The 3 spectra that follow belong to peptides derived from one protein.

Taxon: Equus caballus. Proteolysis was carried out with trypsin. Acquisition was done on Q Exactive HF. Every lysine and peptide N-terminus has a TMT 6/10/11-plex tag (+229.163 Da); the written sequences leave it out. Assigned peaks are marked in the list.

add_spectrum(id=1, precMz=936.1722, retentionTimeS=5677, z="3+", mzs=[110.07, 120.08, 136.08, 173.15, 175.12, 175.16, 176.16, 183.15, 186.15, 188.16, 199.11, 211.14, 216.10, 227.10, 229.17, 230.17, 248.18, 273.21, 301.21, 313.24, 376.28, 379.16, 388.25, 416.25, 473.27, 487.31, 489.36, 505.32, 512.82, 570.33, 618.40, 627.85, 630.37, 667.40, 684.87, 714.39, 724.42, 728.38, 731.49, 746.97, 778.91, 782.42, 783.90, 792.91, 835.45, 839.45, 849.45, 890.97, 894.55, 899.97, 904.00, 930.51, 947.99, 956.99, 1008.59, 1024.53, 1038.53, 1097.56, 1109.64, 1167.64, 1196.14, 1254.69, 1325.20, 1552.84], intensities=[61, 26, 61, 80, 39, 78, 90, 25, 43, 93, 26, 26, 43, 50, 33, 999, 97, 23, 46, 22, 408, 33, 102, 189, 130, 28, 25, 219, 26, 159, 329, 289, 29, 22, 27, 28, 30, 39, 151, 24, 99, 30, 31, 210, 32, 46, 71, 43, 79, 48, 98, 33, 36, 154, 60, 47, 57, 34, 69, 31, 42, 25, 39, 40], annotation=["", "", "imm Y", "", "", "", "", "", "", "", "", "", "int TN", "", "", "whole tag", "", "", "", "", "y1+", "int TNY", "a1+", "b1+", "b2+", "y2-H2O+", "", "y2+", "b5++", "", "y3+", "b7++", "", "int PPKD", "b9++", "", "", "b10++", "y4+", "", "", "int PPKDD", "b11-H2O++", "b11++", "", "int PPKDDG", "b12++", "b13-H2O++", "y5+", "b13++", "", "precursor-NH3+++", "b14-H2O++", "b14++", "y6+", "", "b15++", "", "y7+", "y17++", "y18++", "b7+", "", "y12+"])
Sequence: WGPPKDDGGSEITNYILEK - 99%

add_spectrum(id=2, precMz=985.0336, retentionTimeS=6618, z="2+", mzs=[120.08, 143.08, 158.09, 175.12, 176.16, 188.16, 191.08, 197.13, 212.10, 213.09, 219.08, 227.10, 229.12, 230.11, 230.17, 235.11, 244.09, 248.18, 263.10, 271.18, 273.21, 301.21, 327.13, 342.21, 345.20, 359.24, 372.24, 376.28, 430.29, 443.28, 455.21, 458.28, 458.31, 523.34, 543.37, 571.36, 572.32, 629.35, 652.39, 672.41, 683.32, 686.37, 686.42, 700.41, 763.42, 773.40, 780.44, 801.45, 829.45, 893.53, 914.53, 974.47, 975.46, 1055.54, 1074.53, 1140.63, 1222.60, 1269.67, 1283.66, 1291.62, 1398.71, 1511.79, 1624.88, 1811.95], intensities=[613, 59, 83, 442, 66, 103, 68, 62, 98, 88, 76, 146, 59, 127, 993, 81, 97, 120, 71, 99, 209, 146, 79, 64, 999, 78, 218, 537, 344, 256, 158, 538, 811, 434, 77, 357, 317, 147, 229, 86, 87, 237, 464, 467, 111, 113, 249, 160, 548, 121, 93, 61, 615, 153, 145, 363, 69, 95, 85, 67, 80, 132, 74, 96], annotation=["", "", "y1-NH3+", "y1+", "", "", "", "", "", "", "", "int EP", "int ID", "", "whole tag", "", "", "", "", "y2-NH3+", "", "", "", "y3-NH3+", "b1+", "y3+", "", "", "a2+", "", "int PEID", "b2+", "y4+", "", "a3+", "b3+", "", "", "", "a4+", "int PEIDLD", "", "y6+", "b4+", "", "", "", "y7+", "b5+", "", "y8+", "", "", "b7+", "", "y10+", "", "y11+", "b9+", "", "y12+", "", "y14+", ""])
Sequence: DILEEPEIDLDVALR - 99%

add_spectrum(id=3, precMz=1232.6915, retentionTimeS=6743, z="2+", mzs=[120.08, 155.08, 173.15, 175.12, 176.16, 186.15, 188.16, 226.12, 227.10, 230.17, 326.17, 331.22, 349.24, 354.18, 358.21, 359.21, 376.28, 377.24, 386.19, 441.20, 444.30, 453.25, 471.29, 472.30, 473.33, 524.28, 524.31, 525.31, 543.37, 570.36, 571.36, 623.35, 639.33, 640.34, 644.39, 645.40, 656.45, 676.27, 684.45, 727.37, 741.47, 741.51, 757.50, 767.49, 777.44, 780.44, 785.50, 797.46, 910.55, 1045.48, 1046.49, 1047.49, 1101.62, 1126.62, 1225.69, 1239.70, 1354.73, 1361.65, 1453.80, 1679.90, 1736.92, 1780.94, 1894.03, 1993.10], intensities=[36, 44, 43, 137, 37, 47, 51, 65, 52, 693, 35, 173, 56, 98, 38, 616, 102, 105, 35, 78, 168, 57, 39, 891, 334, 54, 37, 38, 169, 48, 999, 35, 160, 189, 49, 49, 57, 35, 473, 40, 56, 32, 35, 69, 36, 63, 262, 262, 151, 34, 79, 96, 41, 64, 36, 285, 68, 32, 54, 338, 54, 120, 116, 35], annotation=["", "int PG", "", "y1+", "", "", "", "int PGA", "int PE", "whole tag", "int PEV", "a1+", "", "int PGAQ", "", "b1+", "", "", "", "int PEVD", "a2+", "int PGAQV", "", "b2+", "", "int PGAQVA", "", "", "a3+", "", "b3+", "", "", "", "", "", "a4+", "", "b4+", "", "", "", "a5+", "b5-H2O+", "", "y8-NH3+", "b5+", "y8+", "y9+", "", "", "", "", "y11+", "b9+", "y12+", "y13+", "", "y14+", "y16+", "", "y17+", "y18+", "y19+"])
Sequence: ELVITPEVDLSEIPGAQVAVR - 99%

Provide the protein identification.
Titin (TTN, A0A5F5PKC5).